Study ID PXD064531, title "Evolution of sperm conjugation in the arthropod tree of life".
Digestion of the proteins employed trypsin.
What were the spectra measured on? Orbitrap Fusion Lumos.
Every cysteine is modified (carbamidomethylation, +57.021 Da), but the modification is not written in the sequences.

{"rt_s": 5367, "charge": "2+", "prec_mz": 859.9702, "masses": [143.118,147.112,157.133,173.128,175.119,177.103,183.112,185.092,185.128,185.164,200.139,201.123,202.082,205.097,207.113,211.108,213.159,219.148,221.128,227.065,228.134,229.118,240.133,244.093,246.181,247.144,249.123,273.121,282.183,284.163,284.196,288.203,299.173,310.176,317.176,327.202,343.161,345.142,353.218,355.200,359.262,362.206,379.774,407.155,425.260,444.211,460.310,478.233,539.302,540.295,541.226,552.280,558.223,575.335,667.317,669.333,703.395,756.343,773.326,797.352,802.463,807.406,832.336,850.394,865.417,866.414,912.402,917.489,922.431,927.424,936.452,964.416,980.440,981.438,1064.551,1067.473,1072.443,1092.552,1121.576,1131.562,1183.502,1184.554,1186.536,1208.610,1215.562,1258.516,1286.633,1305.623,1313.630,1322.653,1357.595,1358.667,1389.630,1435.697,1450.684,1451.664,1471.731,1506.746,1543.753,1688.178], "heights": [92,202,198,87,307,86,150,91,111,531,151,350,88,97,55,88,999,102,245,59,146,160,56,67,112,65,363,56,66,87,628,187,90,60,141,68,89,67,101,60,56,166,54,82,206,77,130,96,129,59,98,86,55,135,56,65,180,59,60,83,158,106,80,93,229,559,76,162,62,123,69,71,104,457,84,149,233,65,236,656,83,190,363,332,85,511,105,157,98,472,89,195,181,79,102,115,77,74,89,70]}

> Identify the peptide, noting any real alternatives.
VLAINSGFDVQDTIVK 0.99

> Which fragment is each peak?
{"147.11": "y1 +K", "246.18": "y2 +V", "359.26": "y3 +I", "460.31": "y4 +T", "575.34": "y5 +D", "703.40": "y6 +Q", "802.46": "y7 +V", "1064.55": "y9 +FD", "1121.58": "y10 +G", "1208.61": "y11 +S", "1322.65": "y12 +N", "213.16": "b2 +VL", "284.20": "b3 +A", "552.28": "y10-H2O 2+", "1305.62": "y12-NH3", "185.16": "a2", "343.16": "int DVQ", "407.16": "int SGFD"}